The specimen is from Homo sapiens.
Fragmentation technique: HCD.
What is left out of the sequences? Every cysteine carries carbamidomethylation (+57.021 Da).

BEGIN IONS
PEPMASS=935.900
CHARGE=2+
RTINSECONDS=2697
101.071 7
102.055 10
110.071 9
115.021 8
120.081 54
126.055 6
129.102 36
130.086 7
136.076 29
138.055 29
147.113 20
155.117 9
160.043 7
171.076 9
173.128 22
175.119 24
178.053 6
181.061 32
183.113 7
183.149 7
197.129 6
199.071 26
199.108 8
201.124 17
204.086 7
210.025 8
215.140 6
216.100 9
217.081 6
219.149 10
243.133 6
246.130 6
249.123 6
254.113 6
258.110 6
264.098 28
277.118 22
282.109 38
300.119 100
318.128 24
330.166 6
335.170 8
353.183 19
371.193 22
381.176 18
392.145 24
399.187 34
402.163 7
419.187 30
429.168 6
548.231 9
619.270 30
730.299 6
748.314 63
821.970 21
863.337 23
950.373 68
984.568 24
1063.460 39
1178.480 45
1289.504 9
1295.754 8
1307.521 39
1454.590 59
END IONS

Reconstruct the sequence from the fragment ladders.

From precursor m/z 935.900 and charge 2+, the neutral mass comes to 1869.785 Da.

In the y series, reading runs from the C-terminus and begins at water plus a proton (19.018):
y 419.187: +400.169 = residues not identified by this step
y 548.231: +129.044 = E
y 619.270: +71.039 = A
y 748.314: +129.044 = E
y 863.337: +115.023 = D
y 950.373: +87.036 = S
y 1063.460: +113.087 = L/I
y 1178.480: +115.020 = D
y 1307.521: +129.041 = E
y 1454.590: +147.069 = F
Delta (MH+ - last y): 416.20 = residues not identified by this step

The b ions, taken from the N-terminus, build up from a proton (1.007):
b2 217.081: +216.074 = a gap that could be D + T, or E + S
b3 318.128: +101.047 = T

b 318.128 plus y 1454.590 differs from the neutral mass plus two protons by 99.08 = V

Combined: (216.074 Da)TVFEDLSDEAE(400.169 Da). These steps give only the mass of each gap. I and L are not distinguished.

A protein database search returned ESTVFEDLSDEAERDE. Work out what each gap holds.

216.074 Da is ES, whose residues add up to 216.075.
400.169 Da is RDE, whose residues add up to 400.171.
Whole peptide: calculated 1869.775 Da, measured 1869.785.

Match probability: 99%
What each peak is: 102.055 -> a1; 120.081 -> Imm-F; 173.128 -> int. TV-28; 183.113 -> int. TV-18; 199.071 -> b2-18; 201.124 -> int. TV; 217.081 -> b2; 249.123 -> int. FE-28; 277.118 -> int. FE; 300.119 -> b3-18; 318.128 -> b3; 392.145 -> int. FED; 399.187 -> b4-18; 402.163 -> y3-17; 419.187 -> y3; 548.231 -> y4; 619.270 -> y5; 730.299 -> y6-18; 748.314 -> y6; 863.337 -> y7; 950.373 -> y8; 1063.460 -> y9; 1178.480 -> y10; 1289.504 -> y11-18; 1307.521 -> y11; 1454.590 -> y12